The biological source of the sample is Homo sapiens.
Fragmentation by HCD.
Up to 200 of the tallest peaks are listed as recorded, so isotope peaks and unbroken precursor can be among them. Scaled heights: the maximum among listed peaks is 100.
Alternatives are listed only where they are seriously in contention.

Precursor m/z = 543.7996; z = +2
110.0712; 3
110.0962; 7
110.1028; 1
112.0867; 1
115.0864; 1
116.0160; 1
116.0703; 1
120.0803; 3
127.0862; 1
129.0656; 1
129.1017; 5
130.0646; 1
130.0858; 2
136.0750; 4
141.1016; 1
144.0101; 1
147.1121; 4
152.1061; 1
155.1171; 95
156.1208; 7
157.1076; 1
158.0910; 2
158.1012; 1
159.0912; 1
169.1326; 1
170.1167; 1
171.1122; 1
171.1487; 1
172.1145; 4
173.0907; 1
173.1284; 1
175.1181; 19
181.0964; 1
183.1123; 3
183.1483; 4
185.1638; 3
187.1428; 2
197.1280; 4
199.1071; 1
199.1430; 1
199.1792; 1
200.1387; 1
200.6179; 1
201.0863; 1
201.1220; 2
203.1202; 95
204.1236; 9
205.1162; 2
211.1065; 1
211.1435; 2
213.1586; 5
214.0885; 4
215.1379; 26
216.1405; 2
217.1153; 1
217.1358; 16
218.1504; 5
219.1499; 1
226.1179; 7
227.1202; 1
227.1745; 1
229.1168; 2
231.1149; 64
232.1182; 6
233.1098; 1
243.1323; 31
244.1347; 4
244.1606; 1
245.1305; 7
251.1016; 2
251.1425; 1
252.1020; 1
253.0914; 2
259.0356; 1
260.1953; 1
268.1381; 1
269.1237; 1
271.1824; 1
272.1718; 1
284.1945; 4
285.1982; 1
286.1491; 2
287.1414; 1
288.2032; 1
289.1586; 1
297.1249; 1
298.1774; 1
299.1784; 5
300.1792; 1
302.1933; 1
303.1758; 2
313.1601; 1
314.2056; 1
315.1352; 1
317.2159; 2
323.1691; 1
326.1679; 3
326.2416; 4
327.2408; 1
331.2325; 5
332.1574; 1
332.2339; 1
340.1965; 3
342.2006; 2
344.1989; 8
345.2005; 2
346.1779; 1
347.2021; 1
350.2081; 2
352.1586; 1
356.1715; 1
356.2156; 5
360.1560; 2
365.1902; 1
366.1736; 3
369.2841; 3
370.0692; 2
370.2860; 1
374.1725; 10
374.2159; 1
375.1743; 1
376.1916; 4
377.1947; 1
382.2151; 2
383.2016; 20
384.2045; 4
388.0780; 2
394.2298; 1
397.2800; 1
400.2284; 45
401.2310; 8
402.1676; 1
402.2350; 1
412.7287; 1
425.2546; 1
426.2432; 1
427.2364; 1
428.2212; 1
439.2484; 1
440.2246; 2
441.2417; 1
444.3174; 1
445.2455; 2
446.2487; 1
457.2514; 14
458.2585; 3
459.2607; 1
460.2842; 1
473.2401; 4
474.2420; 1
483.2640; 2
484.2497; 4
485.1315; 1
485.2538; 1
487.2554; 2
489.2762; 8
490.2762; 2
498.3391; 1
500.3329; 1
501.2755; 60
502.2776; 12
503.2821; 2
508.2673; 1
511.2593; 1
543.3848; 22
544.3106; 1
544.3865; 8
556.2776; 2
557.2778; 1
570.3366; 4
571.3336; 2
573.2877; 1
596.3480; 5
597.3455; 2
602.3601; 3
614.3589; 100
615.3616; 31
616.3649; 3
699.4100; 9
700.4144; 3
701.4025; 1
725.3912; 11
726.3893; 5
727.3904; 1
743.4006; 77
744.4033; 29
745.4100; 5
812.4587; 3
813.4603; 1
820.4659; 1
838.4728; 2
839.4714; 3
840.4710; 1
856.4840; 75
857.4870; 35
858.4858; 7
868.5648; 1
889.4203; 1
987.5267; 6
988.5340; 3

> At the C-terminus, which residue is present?
Arginine, symbol R.

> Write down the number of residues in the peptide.
9 residues long.

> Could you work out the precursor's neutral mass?
1085.585 Da [(m/z − 1.00728) × 2].

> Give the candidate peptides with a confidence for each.
1. VMLEITPQR - 99%

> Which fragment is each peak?
614.3589  y(5)
203.1202  a(2)
743.4006  y(6)
856.4840  y(7)
231.1149  b(2)
501.2755  y(4)
400.2284  y(3)
857.4870  y(7) isotope
243.1323  int LE
615.3616  y(5) isotope
744.4033  y(6) isotope
215.1379  int IT
383.2016  y(3)-NH3
175.1181  y(1)
217.1358  int ML-CO
502.2776  y(4) isotope
725.3912  y(6)-H2O
374.1725  int MLE
204.1236  a(2) isotope
344.1989  b(3)
401.2310  y(3) isotope
858.4858  y(7) 2nd isotope
245.1305  int ML
226.1179  int PQ
232.1182  b(2) isotope
987.5267  y(8)
596.3480  y(5)-H2O
726.3893  y(6)-H2O isotope
745.4100  y(6) 2nd isotope
356.2156  int LEI
484.2497  y(4)-NH3
473.2401  b(4)
244.1347  int LE isotope
197.1280  int IT-H2O
384.2045  y(3)-NH3 isotope
616.3649  y(5) 2nd isotope
988.5340  y(8) isotope
487.2554  int MLEI
216.1405  int IT isotope
382.2151  y(3)-H2O
483.2640  y(4)-H2O
838.4728  y(7)-H2O
445.2455  a(4)
345.2005  b(3) isotope
286.1491  y(2)-NH3
187.1428  int IT-CO
158.0910  y(1)-NH3
503.2821  y(4) 2nd isotope
303.1758  y(2)
474.2420  b(4) isotope
375.1743  int MLE isotope
157.1076  y(1)-H2O
727.3904  y(6)-H2O 2nd isotope
112.0867  R-NH3 immonium
251.1425  y(4)^2+
485.2538  y(4)-NH3 isotope
171.1122  int TP-CO
227.1202  int PQ isotope
199.1071  int TP
402.2350  y(3) 2nd isotope
181.0964  int TP-H2O
446.2487  a(4) isotope

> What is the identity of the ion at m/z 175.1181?
The ion y(1) gives the peak at m/z 175.1181; it corresponds to the last residue (R), charge 1+.

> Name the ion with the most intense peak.
The peak at m/z 614.3589 is the ion y(5), which here means the last 5 residues (ITPQR), charge 1+.